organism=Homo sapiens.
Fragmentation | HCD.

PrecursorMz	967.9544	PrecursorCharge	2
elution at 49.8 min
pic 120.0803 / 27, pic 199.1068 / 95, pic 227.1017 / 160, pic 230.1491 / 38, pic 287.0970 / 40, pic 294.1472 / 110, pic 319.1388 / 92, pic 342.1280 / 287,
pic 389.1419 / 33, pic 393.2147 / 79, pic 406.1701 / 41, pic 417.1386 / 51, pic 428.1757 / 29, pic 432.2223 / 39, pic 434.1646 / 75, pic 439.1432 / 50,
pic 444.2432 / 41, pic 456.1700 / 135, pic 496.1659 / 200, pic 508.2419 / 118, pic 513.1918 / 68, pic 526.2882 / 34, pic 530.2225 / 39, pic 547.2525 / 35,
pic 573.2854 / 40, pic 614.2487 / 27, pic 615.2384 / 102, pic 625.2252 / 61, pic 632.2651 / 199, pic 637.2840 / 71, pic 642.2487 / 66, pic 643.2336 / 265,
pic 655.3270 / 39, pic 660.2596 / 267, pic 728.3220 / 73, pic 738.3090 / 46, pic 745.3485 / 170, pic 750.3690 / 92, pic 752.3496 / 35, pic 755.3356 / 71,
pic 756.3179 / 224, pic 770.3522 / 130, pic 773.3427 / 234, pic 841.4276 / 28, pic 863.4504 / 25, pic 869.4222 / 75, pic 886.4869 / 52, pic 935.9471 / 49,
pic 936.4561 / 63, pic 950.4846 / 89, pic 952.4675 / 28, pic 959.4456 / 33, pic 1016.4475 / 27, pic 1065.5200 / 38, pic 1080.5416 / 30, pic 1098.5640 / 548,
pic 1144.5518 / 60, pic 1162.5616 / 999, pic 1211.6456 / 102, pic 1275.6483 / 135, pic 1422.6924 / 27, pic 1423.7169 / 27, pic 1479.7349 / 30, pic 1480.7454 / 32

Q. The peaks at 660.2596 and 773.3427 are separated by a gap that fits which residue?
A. Between the peaks lies a gap of 113.0831, matching leucine or isoleucine (L/I), for which the residue mass is 113.0841.

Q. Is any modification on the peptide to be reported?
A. Yep: oxidation on M16.

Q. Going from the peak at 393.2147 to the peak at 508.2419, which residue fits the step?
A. The difference is 115.0272, which corresponds to aspartate (D), residue mass 115.0269.

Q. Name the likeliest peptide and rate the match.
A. PEDNGFIPDSLLEDVM[Oxidation]K
Certainty: almost certain

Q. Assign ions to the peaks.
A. y(2) = 294.15 | y(3) = 393.21 | y(4) = 508.24 | y(5) = 637.28 | y(6) = 750.37 | y(7) = 863.45 | y(8) = 950.48 | y(10) = 1162.56 | y(11) = 1275.65 | y(13) = 1479.73 | b(2) = 227.10 | b(3) = 342.13 | b(4) = 456.17 | b(5) = 513.19 | b(6) = 660.26 | b(7) = 773.34 | y(2)-CH4SO = 230.15 | y(4)-CH4SO = 444.24 | y(5)-CH4SO = 573.29 | y(8)-CH4SO = 886.49 | y(10)-CH4SO = 1098.56 | y(10)-H2O = 1144.55 | y(11)-CH4SO = 1211.65 | b(4)-NH3 = 439.14 | b(5)-NH3 = 496.17 | b(6)-H2O = 642.25 | b(6)-NH3 = 643.23 | b(7)-H2O = 755.34 | b(7)-NH3 = 756.32 | a(2) = 199.11 | a(4) = 428.18 | a(6) = 632.27 | a(7) = 745.35 | prec-CH4SO^2 = 935.95 | prec-NH3^2 = 959.45 | internal DNG = 287.10 | internal NGF = 319.14 | internal NGFI = 432.22 | internal DNGF = 434.16 | internal PDSLL = 526.29 | internal PDSLLE = 655.33 | imm(F) = 120.08 | prec-CH4SO^2 M+1 = 936.46 | y(13) M+1 = 1480.75

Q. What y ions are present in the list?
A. y2, y3, y4, y5, y6, y7, y8, y10, y11 and y13.

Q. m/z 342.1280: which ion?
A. The peak at m/z 342.1280 is assigned to b(3), which represents the first 3 residues (PED), charge 1+.

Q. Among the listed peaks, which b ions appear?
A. b2, b3, b4, b5, b6 and b7.

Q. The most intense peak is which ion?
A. m/z 1162.5616 represents y(10), namely the last 10 residues (PDSLLEDVMK), charge 1+.